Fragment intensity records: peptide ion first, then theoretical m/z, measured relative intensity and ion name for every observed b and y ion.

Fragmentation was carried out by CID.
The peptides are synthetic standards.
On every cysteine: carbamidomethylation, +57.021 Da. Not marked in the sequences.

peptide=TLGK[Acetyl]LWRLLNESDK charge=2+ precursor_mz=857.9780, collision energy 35
262.140 7 y2+
272.160 2 b3+
349.172 34 y3+
409.716 1 y7++
442.266 13 b4+
449.269 3 b7++
478.214 18 y4+
487.767 2 y8++
505.811 1 b8++
555.350 5 b5+
562.353 3 b9++
580.807 1 y9++
592.257 52 y5+
619.374 3 b10++
637.349 2 y10++
683.896 12 b11++
705.341 29 y6+
722.401 34 y11++
727.412 40 b12++
741.429 8 b6+
750.912 100 y12++
784.925 9 b13++
807.454 15 y13++
818.425 39 y7+
897.531 37 b7+
974.527 34 y8+
1010.615 29 b8+
1123.699 100 b9+
1160.606 43 y9+
1237.742 46 b10+
1273.690 24 y10+
1366.784 63 b11+
1443.795 2 y11+
1453.816 20 b12+
1500.817 8 y12+
1568.843 45 b13+

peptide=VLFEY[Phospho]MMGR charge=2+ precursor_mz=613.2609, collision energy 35
213.160 8 b2+
232.140 5 y2+
360.228 4 b3+
363.181 4 y3+
489.271 6 b4+
494.221 6 y4+
507.185 100 y7++
563.727 8 y8++
732.300 4 b5+
737.251 19 y5+
863.341 3 b6+
866.294 20 y6+
994.381 8 b7+
1013.362 51 y7+
1051.403 3 b8+

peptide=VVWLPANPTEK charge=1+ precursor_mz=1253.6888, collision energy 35
385.223 2 b3+
474.256 20 y4+
498.307 4 b4+
588.299 13 y5+
595.360 2 b5+
659.336 2 y6+
666.397 3 b6+
756.389 100 y7+
780.440 9 b7+
869.473 20 y8+
877.493 6 b8+
978.541 2 b9+
1055.552 21 y9+
1107.583 12 b10+
1154.620 1 y10+

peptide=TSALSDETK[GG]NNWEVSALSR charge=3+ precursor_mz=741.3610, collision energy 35
260.124 9 b3+
262.151 9 y2+
316.690 3 y6++
373.208 14 b4+
375.235 17 y3+
381.211 2 y7++
446.272 22 y4+
460.240 7 b5+
474.251 9 y8++
524.251 10 b9++
531.272 8 y9++
533.304 86 y5+
575.267 13 b6+
581.273 7 b10++
588.294 12 y10++
632.373 100 y6+
638.294 18 b11++
704.310 27 b7+
709.363 42 y11++
731.334 16 b12++
759.887 18 y12++
761.415 91 y7+
795.855 22 b13++
805.357 10 b8+
824.408 16 y13++
845.389 25 b14++
881.921 27 y14++
888.905 12 b15++
924.424 17 b16++
925.437 72 y15++
947.495 31 y8+
980.966 12 b17++
981.979 52 y16++
1017.498 79 y17++
1024.482 8 b18++
1047.495 13 b9+
1061.014 4 y18++
1061.537 13 y9+
1161.538 5 b10+
1175.580 4 y10+
1275.581 5 b11+
1461.661 1 b12+

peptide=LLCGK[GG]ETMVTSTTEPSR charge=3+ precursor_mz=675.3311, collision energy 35
227.175 8 b2+
244.627 2 y4++
262.151 2 y2+
295.151 2 y5++
343.686 3 b5++
345.674 1 y6++
359.204 56 y3+
387.206 12 b3+
389.190 3 y7++
408.208 3 b6++
439.714 9 y8++
444.228 4 b4+
458.731 4 b7++
488.246 65 y4+
489.249 19 y9++
524.252 20 b8++
554.769 6 y10++
573.786 75 b9++
589.294 100 y5+
605.293 8 y11++
624.310 50 b10++
667.826 2 b11++
686.365 12 b5+
690.342 54 y6+
718.350 31 b12++
768.873 20 b13++
777.374 66 y7+
790.883 5 y13++
815.408 20 b6+
819.394 29 y14++
833.395 27 b14++
878.421 77 y8+
881.921 15 b15++
899.409 59 y15++
916.456 8 b7+
925.437 6 b16++
955.951 5 y16++
977.490 15 y9+
1047.496 14 b8+
1108.530 3 y10+
1146.565 16 b9+
1247.612 5 b10+
1334.644 1 b11+

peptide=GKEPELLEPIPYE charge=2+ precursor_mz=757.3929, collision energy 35
311.124 5 y2+
315.166 2 b3+
408.177 58 y3+
521.261 1 y4+
541.262 3 b5+
553.808 1 b10++
602.335 1 b11++
618.313 19 y5+
654.346 8 b6+
683.866 14 b12++
747.356 18 y6+
767.430 23 b7+
860.440 6 y7+
896.472 24 b8+
973.524 3 y8+
1106.609 100 b10+
1199.619 6 y10+
1328.662 2 y11+
1366.725 1 b12+

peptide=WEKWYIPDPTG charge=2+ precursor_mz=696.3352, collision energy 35
274.140 23 y3+
316.129 3 b2+
389.167 2 y4+
444.224 2 b3+
486.219 74 y5+
538.774 1 y9++
599.304 34 y6+
608.295 2 b9++
630.303 23 b4+
658.819 5 b10++
762.367 3 y7+
793.367 27 b5+
906.451 100 b6+
948.446 3 y8+
1003.504 2 b7+
1076.541 9 y9+
1118.531 18 b8+

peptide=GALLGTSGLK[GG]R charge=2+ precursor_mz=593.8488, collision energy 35
175.119 2 y1+
242.150 30 b3+
355.234 14 b4+
412.255 7 b5+
417.257 17 y2+
473.277 32 y8++
513.303 5 b6+
529.819 18 y9++
530.341 13 y3+
565.338 7 y10++
587.362 27 y4+
657.357 1 b8+
674.394 34 y5+
770.441 5 b9+
775.442 28 y6+
832.464 100 y7+
945.548 14 y8+
1012.579 13 b10+
1058.632 1 y9+

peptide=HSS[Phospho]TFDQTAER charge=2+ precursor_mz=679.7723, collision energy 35
225.098 45 b2+
304.162 6 y2+
375.199 10 y3+
378.123 2 b6++
392.097 4 b3+
476.246 23 y4+
484.228 1 y8++
493.144 3 b4+
604.305 100 y5+
611.243 2 y10++
640.213 19 b5+
719.332 29 y6+
755.240 45 b6+
866.400 29 y7+
883.298 9 b7+
967.448 56 y8+
984.346 2 b8+
1055.383 4 b9+
1134.446 33 y9+
1184.426 7 b10+
1221.478 13 y10+